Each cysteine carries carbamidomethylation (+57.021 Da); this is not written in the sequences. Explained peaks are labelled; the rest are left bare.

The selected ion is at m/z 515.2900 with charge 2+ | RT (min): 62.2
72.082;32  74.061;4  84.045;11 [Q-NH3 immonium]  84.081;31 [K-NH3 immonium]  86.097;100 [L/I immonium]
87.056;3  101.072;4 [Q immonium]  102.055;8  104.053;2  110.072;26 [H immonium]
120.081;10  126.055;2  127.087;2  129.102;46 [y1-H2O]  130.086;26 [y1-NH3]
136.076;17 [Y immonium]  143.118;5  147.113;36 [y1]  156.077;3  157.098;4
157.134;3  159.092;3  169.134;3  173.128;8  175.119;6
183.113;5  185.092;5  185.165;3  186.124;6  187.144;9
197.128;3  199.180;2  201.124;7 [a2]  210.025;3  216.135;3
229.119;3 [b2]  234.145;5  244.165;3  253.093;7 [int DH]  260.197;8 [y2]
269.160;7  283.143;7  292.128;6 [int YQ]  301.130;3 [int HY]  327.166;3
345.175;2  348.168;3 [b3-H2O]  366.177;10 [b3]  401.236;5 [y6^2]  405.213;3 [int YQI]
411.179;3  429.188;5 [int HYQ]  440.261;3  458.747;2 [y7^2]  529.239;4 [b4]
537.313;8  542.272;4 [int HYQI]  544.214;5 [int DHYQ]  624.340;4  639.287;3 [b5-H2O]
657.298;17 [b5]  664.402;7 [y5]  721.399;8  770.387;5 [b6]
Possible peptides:
1) LDHYQILK (99%)
Molecular formula: C48H76N12O13
Theoretical neutral mass: 1028.5655 Da
Precursor mass error: -0.0 ppm
Matched intensity: 68%
Cleavages seen: 7 of 7
Precursor neutral mass: 1028.565 Da
Residues the ladder does not order: none

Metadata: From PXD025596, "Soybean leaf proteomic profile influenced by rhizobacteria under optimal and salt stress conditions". Sampled organism(s): Glycine max. Recorded for this sample: material: leaf; setting: growth chamber, vermiculite; time: 28 days after planting. Digestion of the proteins employed trypsin. Acquired on Q Exactive HF.